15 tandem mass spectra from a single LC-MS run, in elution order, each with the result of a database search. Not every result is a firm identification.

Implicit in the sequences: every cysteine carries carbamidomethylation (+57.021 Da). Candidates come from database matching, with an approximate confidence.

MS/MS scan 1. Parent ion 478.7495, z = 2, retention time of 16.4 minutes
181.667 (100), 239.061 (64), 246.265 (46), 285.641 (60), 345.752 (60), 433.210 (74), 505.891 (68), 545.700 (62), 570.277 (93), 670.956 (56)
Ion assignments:
- y4, 433.210
- y5, 570.277
- y5++, 285.641
Interpretation: TATLHSNGR, probable, 90%

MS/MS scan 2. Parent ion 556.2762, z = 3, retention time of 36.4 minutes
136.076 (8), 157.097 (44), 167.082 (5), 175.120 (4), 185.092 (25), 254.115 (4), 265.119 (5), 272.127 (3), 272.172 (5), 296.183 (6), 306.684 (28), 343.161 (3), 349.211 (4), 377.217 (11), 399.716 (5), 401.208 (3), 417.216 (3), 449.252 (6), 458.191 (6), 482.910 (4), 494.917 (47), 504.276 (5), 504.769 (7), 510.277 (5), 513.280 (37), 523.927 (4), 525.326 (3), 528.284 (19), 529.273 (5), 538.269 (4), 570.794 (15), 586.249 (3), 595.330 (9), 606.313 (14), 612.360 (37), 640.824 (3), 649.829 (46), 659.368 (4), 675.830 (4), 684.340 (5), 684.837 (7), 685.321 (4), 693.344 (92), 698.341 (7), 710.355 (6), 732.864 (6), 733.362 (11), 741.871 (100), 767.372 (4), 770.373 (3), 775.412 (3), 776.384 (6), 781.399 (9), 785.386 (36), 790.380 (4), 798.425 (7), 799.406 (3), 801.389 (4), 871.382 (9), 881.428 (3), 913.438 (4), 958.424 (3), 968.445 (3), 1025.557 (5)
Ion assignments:
- y1, 175.120
- y2, 272.172
- y4, 525.326
- y5, 612.360
- y5++, 306.684
- y7, 798.425
- y7++, 399.716
- y8++, 449.252
- y9, 1025.557
- y9++, 513.280
- y10++, 570.794
- y11++, 606.313
- y12++, 649.829
- y13++, 693.344
- y14++, 741.871
- y14+++, 494.917
- y15++, 785.386
- y15+++, 523.927
- b2, 185.092
- y5-NH3, 595.330
- y6-NH3, 710.355
- y7-NH3, 781.399
- y9-H2O++, 504.276
- y9-NH3++, 504.769
- y12-H2O++, 640.824
- y13-H2O++, 684.340
- y13-NH3++, 684.837
- y14-H2O++, 732.864
- y14-NH3++, 733.362
- y15-H2O++, 776.384
- b2-H2O, 167.082
- a2, 157.097
- internal SPS-H2O, 254.115
- internal SPS, 272.127
- internal DQV, 343.161
- internal PSSAD, 458.191
- internal PSSADQ, 586.249
Interpretation: PSPSSADQVADSPRPR, secure, 99%

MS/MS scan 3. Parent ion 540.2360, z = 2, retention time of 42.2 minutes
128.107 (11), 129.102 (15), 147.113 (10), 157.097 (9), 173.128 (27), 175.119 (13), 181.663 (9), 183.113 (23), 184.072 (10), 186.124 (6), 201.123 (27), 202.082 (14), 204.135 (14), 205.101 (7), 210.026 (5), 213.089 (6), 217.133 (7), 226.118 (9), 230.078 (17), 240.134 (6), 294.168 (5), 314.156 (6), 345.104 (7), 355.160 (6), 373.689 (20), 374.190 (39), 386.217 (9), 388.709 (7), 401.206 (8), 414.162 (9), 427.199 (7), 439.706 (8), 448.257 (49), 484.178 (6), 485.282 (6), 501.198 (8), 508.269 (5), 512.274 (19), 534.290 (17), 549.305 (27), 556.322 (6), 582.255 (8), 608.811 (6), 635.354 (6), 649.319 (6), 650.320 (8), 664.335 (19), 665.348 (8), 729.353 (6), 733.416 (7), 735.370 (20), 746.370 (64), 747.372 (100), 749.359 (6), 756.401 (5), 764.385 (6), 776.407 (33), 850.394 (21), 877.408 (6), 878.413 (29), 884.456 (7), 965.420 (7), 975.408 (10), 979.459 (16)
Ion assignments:
- y1, 147.113
- y2, 204.135
- y4, 448.257
- y5, 549.305
- y6, 664.335
- y7, 735.370
- y8, 850.394
- y9, 965.420
- b2, 230.078
- b3, 345.104
- y1-H2O, 129.102
- y2-H2O, 186.124
- a2, 202.082
Interpretation: NDDADTPFGK, secure, 99%

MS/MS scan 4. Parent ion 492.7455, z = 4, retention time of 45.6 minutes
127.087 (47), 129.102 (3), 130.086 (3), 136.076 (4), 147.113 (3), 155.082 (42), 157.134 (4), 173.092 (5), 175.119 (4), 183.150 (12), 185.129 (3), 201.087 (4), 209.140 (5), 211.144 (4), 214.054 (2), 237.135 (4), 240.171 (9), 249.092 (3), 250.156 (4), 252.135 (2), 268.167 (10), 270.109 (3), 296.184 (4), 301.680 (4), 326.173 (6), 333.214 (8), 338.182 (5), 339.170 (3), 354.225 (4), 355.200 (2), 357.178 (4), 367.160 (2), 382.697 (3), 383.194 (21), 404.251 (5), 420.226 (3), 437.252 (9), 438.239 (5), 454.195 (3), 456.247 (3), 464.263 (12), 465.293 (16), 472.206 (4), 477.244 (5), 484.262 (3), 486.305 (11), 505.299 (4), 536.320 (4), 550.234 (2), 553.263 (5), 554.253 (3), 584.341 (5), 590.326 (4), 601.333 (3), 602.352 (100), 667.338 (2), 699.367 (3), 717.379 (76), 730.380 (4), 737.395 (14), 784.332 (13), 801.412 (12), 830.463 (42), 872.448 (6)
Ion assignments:
- y1, 175.119
- y2, 338.182
- y3, 437.252
- y4, 536.320
- b2, 237.135
- y3-NH3, 420.226
- a2, 209.140
- immonium Y, 136.076
Interpretation: HVLTAAHGTDGEDQVVYR, probable, 90%
Apparently also in the isolation window: GPIDPTASVK, 2+, precursor 492.77. Ions: y1 147.113, b2 155.082, b3 268.167, y3 333.214, b4 383.194, y4 404.251, y5 505.299, y6 602.352, y7 717.379, y8 830.463

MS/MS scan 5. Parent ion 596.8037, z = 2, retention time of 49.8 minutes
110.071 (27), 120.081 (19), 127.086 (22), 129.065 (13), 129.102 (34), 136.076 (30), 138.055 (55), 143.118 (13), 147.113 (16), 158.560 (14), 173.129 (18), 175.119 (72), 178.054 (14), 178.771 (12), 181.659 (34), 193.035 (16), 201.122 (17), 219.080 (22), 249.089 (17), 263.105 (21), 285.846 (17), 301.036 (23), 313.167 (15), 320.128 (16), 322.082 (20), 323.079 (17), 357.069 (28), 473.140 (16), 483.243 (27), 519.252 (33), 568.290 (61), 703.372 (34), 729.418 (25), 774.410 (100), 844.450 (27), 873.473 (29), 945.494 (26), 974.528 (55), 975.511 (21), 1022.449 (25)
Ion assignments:
- y1, 175.119
- y5, 519.252
- y7, 703.372
- y8, 774.410
- y9, 873.473
- y10, 974.528
- b2, 219.080
- b3, 320.128
Interpretation: AM[Oxidation]TVAALSAADR, secure, 99%

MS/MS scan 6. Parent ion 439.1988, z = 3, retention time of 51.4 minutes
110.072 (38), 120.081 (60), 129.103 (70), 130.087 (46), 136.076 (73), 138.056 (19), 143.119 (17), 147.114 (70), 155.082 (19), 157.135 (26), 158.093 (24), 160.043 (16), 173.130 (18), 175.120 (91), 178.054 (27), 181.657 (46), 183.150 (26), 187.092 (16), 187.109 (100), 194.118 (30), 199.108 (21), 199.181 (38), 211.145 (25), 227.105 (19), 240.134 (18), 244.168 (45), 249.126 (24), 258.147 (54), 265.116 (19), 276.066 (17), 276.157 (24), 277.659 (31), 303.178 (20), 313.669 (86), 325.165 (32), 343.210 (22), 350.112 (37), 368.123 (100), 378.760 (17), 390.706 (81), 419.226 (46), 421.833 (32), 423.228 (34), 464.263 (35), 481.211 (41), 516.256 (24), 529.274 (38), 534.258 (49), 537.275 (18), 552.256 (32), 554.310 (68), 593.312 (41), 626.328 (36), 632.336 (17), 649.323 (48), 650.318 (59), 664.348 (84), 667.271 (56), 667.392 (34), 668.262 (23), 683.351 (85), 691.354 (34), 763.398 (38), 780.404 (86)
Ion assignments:
- y1, 147.114
- y2, 276.157
- y3, 423.228
- y5, 649.323
- y5++, 325.165
- b3, 368.123
- b4, 481.211
- b6, 667.271
- y1-H2O, 129.103
- y1-NH3, 130.087
- y2-H2O, 258.147
- y4-H2O, 534.258
- b3-H2O, 350.112
- immonium H, 110.072
- immonium F, 120.081
Interpretation: DDHLADPEFEK, secure, 99%

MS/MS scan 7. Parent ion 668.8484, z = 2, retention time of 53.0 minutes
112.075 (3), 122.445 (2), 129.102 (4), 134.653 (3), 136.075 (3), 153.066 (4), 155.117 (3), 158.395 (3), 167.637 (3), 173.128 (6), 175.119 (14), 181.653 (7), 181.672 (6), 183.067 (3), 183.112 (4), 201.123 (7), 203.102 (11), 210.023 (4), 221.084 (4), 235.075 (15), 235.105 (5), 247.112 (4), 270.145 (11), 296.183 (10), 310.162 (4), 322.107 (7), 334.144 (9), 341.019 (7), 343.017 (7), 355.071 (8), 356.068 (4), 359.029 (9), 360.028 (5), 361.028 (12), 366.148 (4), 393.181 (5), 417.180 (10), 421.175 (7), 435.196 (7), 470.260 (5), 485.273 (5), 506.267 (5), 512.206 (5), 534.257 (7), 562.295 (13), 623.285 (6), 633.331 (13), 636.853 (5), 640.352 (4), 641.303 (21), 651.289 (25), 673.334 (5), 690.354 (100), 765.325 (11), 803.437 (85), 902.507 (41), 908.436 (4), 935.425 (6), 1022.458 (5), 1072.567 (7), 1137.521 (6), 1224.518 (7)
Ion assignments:
- y1, 175.119
- y5, 562.295
- y6, 633.331
- y7, 690.354
- y8, 803.437
- y9, 902.507
- b2, 201.123
- b4, 435.196
- b5, 534.257
- b2-H2O, 183.112
- b3-H2O, 270.145
- b4-H2O, 417.180
- b5-CH4SO, 470.260
- a2, 173.128
- a5, 506.267
- precursor-CH4SO++, 636.853
- internal SM[Oxidation], 235.075
- internal M[Oxidation]V, 247.112
- internal SSM[Oxidation], 322.107
- internal SM[Oxidation]V, 334.144
- internal SSM[Oxidation]V, 421.175
Interpretation: LSSM[Oxidation]VLGANSSVR, secure, 99%

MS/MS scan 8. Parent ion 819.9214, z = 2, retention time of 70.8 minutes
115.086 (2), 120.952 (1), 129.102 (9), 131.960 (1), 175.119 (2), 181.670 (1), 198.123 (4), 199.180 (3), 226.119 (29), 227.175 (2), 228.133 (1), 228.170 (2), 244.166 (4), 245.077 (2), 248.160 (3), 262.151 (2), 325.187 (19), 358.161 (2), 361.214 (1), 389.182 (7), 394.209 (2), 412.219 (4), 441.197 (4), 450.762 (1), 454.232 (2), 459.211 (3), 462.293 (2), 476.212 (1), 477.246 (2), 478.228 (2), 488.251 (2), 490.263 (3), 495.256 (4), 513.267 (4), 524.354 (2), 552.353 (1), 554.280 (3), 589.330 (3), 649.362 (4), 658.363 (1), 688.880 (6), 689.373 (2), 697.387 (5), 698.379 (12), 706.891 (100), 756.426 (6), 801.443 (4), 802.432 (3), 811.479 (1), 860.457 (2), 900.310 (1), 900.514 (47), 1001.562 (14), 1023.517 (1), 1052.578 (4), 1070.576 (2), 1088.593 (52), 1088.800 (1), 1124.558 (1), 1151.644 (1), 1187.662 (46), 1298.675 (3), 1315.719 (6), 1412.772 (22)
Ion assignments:
- y2, 244.166
- y7, 697.387
- y8, 860.457
- y9, 1023.517
- y10, 1124.558
- b2, 227.175
- y1-H2O, 129.102
- y4-H2O, 412.219
- y10-NH3++, 554.280
- a2, 199.180
Interpretation: ILNSSTYYPAVADPK, probable, 90%
Apparently also in the isolation window: KVPQVSTPTLVEVSR, 2+, precursor 820.47. Ions: y1 175.119, b2 228.170, y2 262.151, y4 490.263, b5 552.353, y5 589.330, y8 900.514, y9 1001.562, y10 1088.593, y11 1187.662, y12 1315.719, y13 1412.772

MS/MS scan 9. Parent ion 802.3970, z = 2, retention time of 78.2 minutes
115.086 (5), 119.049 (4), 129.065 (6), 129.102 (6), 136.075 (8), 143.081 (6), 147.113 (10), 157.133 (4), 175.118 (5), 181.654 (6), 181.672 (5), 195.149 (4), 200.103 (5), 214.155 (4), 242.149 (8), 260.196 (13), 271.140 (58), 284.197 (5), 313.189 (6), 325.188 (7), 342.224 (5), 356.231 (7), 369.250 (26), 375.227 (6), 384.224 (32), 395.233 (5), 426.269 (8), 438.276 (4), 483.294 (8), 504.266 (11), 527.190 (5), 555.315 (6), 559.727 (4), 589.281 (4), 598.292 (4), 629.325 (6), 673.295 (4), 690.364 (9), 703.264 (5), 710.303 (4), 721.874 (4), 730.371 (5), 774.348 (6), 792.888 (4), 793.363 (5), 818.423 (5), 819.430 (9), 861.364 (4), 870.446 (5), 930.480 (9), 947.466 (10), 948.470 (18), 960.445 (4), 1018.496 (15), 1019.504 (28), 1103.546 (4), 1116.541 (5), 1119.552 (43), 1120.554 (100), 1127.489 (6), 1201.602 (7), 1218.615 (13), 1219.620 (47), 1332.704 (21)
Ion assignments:
- y1, 175.118
- y8, 818.423
- y11, 1120.554
- y12, 1219.620
- b3, 271.140
- b7, 598.292
- y12-H2O, 1201.602
Interpretation: NVGGGVNGMVSAGESLR, probable, 90%

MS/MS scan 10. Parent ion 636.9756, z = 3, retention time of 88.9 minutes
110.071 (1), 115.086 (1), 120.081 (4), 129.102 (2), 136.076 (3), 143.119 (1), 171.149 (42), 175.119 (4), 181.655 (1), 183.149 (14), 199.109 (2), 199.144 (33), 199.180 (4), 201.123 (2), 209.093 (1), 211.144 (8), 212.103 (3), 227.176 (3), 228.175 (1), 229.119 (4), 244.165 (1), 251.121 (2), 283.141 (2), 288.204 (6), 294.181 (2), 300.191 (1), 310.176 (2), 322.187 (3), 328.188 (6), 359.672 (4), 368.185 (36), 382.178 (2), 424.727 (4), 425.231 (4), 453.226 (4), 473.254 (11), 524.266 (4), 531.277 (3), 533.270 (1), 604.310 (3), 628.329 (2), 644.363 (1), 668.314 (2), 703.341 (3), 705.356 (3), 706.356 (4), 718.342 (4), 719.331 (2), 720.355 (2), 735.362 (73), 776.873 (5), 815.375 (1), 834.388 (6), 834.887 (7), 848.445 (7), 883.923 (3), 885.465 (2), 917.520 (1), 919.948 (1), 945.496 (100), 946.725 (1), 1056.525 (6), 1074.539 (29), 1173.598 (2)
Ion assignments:
- y1, 175.119
- y2, 288.204
- y12++, 703.341
- y13++, 776.873
- y14++, 834.388
- y15++, 883.923
- a2, 115.086
- immonium F, 120.081
- immonium Y, 136.076
- y14++ 13C, 834.887
Interpretation: AAVDFALDRDDYGPDLR, probable, 90%
Apparently also in the isolation window: VVEPLPNAMFR, 2+, precursor 636.84. Ions: b2 199.144, y2 322.187, b3 328.188, y3 453.226, y4 524.266, y6 735.362, y7 848.445, y8 945.496, y9 1074.539

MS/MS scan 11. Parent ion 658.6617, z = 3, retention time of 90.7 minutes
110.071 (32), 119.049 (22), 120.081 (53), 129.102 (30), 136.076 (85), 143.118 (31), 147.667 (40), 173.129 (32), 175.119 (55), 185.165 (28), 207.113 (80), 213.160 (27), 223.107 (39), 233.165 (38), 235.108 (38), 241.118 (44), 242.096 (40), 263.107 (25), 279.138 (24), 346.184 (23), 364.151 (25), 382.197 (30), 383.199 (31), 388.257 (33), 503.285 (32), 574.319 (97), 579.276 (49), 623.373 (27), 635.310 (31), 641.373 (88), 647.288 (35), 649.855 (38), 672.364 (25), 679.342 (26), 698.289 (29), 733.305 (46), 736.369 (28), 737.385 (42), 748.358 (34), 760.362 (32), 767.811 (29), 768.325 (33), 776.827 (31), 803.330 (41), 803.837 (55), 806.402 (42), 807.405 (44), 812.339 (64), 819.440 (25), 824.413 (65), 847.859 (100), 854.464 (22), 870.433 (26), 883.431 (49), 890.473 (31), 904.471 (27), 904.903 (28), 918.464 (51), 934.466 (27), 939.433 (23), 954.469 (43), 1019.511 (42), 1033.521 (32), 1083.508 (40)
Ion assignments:
- y8, 870.433
- b10, 1033.521
- y1-H2O, 129.102
- y7-H2O, 737.385
- immonium H, 110.071
Interpretation: MM[Oxidation]LAAESLGIADGATELHK, uncertain, 45%; alternatively M[Oxidation]MLAAESLGIADGATELHK, outside chance, 10%; alternatively something else, uncertain, 45%
The site of the modification is ambiguous.

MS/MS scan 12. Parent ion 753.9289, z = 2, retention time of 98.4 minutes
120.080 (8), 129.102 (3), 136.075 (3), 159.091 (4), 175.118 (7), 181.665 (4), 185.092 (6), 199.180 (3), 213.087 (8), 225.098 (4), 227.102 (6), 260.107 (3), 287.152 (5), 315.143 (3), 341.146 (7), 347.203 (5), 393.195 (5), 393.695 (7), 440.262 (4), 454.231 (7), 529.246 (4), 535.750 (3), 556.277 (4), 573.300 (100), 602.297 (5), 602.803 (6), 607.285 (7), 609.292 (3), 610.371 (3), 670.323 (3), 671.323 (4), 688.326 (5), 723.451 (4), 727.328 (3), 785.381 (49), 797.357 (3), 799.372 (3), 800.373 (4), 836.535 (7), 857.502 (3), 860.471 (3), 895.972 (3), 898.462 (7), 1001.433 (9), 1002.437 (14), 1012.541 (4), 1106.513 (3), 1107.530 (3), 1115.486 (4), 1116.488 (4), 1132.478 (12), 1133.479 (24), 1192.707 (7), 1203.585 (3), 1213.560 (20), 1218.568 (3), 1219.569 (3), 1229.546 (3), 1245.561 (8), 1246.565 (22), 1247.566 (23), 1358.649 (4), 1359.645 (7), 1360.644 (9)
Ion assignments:
- y1, 175.118
- y4, 440.262
- y6, 610.371
- y7, 723.451
- y8, 836.535
- y12, 1192.707
- b2, 315.143
- b6, 671.323
- a2, 287.152
- immonium W, 159.091
Interpretation: WQADAVILAVPAPR, probable, 90%
Apparently also in the isolation window: GFQSIHESDMLLLPDPETAR, 3+, precursor 752.70. Ions: y3 347.203, y5 573.300, y6 688.326, y7 785.381, b7 799.372, y8 898.462, b9 1001.433, b10 1132.478, b11 1245.561, b12 1358.649

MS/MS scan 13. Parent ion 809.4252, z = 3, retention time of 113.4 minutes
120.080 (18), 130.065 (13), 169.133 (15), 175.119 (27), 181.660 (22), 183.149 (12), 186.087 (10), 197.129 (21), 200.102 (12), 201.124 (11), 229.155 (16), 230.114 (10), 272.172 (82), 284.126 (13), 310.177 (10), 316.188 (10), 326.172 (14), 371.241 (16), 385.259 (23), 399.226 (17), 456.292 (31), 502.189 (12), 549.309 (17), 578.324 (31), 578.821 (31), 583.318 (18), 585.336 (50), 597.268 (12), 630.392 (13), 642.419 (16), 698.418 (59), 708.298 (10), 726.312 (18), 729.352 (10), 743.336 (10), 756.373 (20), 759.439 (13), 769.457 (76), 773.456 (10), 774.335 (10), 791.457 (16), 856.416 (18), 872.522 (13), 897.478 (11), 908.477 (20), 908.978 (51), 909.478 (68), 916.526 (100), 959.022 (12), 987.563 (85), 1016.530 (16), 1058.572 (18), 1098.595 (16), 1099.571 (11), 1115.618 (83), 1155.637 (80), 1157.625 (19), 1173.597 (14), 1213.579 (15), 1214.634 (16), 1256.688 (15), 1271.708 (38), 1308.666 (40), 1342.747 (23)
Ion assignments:
- y1, 175.119
- y5, 630.392
- y6, 759.439
- y7, 872.522
- y9, 1058.572
- y10, 1155.637
- y10++, 578.324
- y11, 1256.688
- y21++, 1099.571
- b4, 399.226
- b3-H2O, 310.177
- a2, 201.124
- y10++ 13C, 578.821
Interpretation: EVVAVGASGWDVTPGELEQTLLR, probable, 90%

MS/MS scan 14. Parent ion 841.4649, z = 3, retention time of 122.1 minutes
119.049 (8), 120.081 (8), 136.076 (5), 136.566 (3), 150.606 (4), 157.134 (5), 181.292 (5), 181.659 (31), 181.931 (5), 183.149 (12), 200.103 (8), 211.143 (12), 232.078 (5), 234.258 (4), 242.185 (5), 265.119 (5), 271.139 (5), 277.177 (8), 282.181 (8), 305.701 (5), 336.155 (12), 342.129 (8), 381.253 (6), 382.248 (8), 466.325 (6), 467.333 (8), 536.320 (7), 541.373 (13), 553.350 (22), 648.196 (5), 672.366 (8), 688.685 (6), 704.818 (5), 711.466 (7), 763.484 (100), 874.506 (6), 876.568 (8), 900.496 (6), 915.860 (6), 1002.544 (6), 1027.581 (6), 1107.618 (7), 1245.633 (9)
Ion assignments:
- y5, 553.350
- y5++, 277.177
- y7, 763.484
- y7++, 382.248
- y8, 876.568
- y10, 1107.618
- b2, 265.119
- b3, 336.155
- b10, 1002.544
- b13, 1245.633
- y5-NH3, 536.320
- b7-H2O, 672.366
- internal IP-CO, 183.149
- internal QA, 200.103
- internal IP, 211.143
- internal AIP, 282.181
- immonium Y, 136.076
Interpretation: TYAVLAALQAGDAVACAIPLPPIAR, probable, 90%

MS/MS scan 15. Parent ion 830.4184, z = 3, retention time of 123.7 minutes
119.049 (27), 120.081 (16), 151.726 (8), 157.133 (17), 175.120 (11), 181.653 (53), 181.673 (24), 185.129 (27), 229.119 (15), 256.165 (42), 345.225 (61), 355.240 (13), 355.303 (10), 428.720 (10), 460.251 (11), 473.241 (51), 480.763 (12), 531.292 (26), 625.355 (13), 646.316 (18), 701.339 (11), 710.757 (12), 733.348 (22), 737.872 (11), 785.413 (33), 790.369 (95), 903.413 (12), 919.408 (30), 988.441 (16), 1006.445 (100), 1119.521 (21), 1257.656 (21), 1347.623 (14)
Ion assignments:
- y1, 175.120
- y3, 345.225
- y4, 460.251
- y5, 531.292
- y6, 646.316
- y7, 733.348
- y8, 790.369
- y9, 919.408
- y10, 1006.445
- y11, 1119.521
- y13, 1347.623
- b2, 185.129
- b3, 256.165
- b4, 355.240
- b8, 785.413
- b12, 1257.656
- y10-H2O, 988.441
- a2, 157.133
- internal DL, 229.119
- internal LDPF, 473.241
- immonium F, 120.081
Interpretation: ALAVSDLDPFIDLLSEGSDADGLR, secure, 99%

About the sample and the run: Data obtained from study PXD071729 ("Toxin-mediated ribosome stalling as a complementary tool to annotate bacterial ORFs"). Taxon: Mycobacterium tuberculosis H37Rv. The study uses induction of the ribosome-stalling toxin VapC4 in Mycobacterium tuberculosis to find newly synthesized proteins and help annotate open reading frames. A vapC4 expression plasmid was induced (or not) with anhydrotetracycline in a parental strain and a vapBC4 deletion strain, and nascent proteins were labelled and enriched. The protein sample was treated with trypsin for digestion. Acquisition was done on Orbitrap Eclipse.